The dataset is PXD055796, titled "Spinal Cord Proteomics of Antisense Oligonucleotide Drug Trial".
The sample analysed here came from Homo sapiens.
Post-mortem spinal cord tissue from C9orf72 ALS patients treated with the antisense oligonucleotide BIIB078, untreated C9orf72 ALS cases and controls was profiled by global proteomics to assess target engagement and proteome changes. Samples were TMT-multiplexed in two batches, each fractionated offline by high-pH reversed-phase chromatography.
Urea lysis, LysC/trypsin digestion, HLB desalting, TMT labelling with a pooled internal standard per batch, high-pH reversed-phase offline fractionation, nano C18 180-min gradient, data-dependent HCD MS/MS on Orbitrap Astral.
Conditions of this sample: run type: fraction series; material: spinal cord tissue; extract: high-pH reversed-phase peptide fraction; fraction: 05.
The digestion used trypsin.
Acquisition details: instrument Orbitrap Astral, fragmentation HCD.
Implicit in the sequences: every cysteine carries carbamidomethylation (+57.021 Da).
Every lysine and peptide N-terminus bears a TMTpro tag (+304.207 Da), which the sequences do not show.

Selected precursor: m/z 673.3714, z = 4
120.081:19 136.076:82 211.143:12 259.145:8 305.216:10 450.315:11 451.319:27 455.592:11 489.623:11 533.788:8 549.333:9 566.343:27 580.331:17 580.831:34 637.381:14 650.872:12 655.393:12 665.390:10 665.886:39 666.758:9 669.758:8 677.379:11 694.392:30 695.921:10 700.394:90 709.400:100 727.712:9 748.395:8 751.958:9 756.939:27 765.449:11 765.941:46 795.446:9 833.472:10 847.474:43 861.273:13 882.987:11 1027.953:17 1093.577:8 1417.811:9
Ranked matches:
1) RDLVLSGDLGSLYAMTQDK (secure)
PTMs: only the fixed ones
Elemental formula: C105[13C]14H198N26[15N]4O37S
Monoisotopic mass: 2689.4606 Da
Taxon: Homo sapiens
Measured neutral mass: 2689.456 Da
Matched peaks: [(136.076, "imm. Y"), (305.216, "whole tag"), (451.319, "y1+"), (566.343, "y2+"), (580.831, "b8++"), (637.381, "b9++"), (665.886, "b10++"), (677.379, "y3-NH3+"), (694.392, "y3+"), (700.394, "b11-H2O++"), (709.400, "b11++"), (756.939, "b12-H2O++"), (765.941, "b12++"), (795.446, "y4+"), (847.474, "b13++"), (882.987, "b14++"), (1417.811, "b11+")]